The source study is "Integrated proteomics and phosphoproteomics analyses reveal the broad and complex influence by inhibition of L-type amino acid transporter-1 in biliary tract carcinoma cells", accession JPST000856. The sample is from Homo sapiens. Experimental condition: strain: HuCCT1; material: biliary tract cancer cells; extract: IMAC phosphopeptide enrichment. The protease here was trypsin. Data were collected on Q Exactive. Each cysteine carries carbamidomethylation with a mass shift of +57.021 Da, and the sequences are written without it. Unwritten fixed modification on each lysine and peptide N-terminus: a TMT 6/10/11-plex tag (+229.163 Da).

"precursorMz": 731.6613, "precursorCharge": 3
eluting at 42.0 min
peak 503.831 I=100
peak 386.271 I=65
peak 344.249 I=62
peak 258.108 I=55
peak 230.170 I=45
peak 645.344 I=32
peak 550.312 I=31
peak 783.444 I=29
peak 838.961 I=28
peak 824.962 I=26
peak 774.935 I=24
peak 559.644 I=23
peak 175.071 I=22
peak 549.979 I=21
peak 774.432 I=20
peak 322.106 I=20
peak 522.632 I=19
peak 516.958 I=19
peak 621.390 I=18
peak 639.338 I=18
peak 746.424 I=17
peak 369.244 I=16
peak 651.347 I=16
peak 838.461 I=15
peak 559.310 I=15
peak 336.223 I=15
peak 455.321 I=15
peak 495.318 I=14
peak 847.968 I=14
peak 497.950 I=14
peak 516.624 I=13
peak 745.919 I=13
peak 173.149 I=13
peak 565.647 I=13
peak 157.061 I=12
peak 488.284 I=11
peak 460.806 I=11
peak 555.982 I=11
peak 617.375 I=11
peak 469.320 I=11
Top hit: RPPKS[Phospho]PEEEGQM[Oxidation]S[Phospho]S, likely, 65% / RPPKS[Phospho]PEEEGQM[Oxidation]SS[Phospho], long shot, 30%
Localization is not certain.
Source protein: Serine/arginine-rich splicing factor 8 (SRSF8, Q9BRL6)
Fragment ions for the first candidate: 175.07 (y2-H3PO4), 230.17 (whole tag), 322.11 (y3-H3PO4), 386.27 (b1), 455.32 (a2), 460.81 (b4-NH3++), 469.32 (b4++), 503.83 (b5-H3PO4++), 745.92 (b9-H3PO4++), 746.42 (b9-H3PO4++ isotope), 774.43 (b10-H3PO4++), 774.94 (b10-H3PO4++ isotope), 838.46 (b11-H3PO4++), 838.96 (b11-H3PO4++ isotope)